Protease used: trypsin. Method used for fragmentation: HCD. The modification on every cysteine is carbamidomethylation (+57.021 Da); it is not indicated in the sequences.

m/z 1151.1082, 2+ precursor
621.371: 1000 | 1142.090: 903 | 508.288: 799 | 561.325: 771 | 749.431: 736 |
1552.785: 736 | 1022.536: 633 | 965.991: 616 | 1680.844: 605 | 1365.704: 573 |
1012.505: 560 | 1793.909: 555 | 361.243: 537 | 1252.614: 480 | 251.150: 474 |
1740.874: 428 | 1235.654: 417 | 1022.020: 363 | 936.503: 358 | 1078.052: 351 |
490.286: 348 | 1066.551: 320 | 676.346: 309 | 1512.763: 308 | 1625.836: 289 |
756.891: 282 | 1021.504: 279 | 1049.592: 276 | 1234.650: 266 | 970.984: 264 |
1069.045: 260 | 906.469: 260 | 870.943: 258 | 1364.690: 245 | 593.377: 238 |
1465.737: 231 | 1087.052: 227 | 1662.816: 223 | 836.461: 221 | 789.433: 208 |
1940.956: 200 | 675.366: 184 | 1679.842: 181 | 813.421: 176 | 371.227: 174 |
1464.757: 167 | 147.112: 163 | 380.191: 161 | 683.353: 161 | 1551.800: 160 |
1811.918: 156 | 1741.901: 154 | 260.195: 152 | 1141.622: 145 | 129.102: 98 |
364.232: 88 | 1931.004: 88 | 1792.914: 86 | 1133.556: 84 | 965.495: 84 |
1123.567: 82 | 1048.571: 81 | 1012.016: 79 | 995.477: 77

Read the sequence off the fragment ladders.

Precursor neutral mass is 2300.202 Da (m/z 1151.1082, charge state 2+).

Series: y; read from: C-terminus; start: water plus a proton (19.018):
y1 147.112: +128.094 = K
y2 260.195: +113.083 = L/I
y3 361.243: +101.048 = T
y4 490.286: +129.043 = E
y5 561.325: +71.039 = A
y6 676.346: +115.021 = possibly D
y7 789.433: +113.087 = L/I
y8 936.503: +147.070 = F
y9 1049.592: +113.089 = L/I
y ion 1235.654: +186.062 = a mass that would fit W, or A + D, or E + G
y ion 1364.690: +129.036 = E
y ion 1465.737: +101.047 = T
y ion 1552.785: +87.048 = S
y ion 1680.844: +128.059 = Q
y ion 1793.909: +113.065 = L/I
Gap between the last y ion and the whole peptide (MH+): 507.30 = an unread stretch

Start at 1.007 (a proton) and follow the b series from the N-terminus:
b ion 371.227: +370.220 = an unread stretch
b ion 508.288: +137.061 = H
b ion 621.371: +113.083 = L/I
b ion 749.431: +128.060 = Q
b ion 836.461: +87.030 = S
b ion 1066.551: +230.090 = a mass that would fit E + T, or M + V
b ion 1123.567: +57.016 = G
b ion 1252.614: +129.047 = E
b ion 1365.704: +113.090 = L/I
b ion 1512.763: +147.059 = F
b ion 1625.836: +113.073 = L/I
b ion 1740.874: +115.038 = possibly D
b ion 1811.918: +71.044 = A
b ion 1940.956: +129.038 = E
End of the b ladder to MH+ - H2O: 342.24 = an unread stretch

These singly charged ions give only part of the sequence: [370.220]HLQSTEGELFL[115.038]AETLK. Leu and Ile weigh the same, so both are written L.

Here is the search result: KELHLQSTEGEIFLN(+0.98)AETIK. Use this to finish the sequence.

KEL accounts for the 370.220 gap (calc. 370.222).
N(+0.98) accounts for the 115.038 gap (calc. 115.027).
Calculated mass 2300.190 Da; observed 2300.202 Da.

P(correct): 0.90
Labelled peaks: 621.371: b5; 1142.090: precursor-H2O++; 508.288: b4; 561.325: y5; 749.431: b6; 1552.785: y14; 1022.536: y18++; 965.991: y17++; 1680.844: y15; 1365.704: b12; 1012.505: b18-H2O++; 1793.909: y16; 361.243: y3; 1252.614: b11; 251.150: internal LH; 1740.874: b15; 1235.654: y11; 936.503: y8; 1078.052: b19++; 490.286: y4; 1066.551: b9; 676.346: y6; 1512.763: b13; 1625.836: b14; 756.891: b13++; 1021.504: b18++; 1049.592: y9; 970.984: b17++; 1069.045: b19-H2O++; 906.469: b16++; 870.943: b15++; 1364.690: y12; 593.377: a5; 1465.737: y13; 1087.052: y19++; 1662.816: y15-H2O; 836.461: b7; 789.433: y7; 1940.956: b17; 813.421: b14++; 371.227: b3; 147.112: y1; 380.191: internal ELH; 683.353: b12++; 1811.918: b16; 260.195: y2; 129.102: y1-H2O; 364.232: internal LHL; 1123.567: b10